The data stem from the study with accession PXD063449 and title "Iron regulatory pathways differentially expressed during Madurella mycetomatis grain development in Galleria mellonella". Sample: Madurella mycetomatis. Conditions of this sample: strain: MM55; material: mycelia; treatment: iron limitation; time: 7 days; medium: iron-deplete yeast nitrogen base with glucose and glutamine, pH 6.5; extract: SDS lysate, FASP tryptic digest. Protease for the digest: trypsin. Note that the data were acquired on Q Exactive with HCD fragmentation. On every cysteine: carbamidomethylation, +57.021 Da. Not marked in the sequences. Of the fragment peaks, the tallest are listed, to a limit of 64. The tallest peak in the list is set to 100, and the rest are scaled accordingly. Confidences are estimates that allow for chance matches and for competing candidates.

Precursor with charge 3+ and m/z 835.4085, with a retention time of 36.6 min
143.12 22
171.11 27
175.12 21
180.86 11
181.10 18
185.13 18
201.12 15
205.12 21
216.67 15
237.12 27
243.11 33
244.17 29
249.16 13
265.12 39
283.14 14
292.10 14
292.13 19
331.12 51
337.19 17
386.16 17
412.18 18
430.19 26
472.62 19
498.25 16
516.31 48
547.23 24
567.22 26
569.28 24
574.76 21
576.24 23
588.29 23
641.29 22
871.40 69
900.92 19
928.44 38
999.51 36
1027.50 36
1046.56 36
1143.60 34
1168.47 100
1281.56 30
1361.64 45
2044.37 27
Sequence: TGCIRPAN(deam)GVYGNPTDNTVGGALAK
Confidence in the match: very likely, 85%
Molecular formula: C105H170N32O37S; Error: -3.5 ppm; Share of listed intensity explained: 36%; Bonds covered: 7 of 24; Precursor neutral mass: 2503.204 Da; Order not shown by the fragments: T1-R5, P6-N8, Y11-N13, T15-V19, G20-K25
Interpreted peaks:
143.12 22 ?
171.11 27 ?
175.12 21 ?
180.86 11 ?
181.10 18 ?
185.13 18 ?
201.12 15 y2-NH3
205.12 21 ?
216.67 15 ?
237.12 27 ?
243.11 33 ?
244.17 29 ?
249.16 13 ?
265.12 39 ?
283.14 14 ?
292.10 14 ?
292.13 19 ?
331.12 51 internal TDN
337.19 17 ?
386.16 17 ?
412.18 18 ?
430.19 26 ?
472.62 19 ?
498.25 16 ?
516.31 48 y6
547.23 24 ?
567.22 26 ?
569.28 24 ?
574.76 21 ?
576.24 23 ?
588.29 23 b5
641.29 22 ?
871.40 69 b8
900.92 19 ?
928.44 38 b9
999.51 36 a10
1027.50 36 b10
1046.56 36 y11
1143.60 34 y12
1168.47 100 ?
1281.56 30 ?
1361.64 45 b13
2044.37 27 ?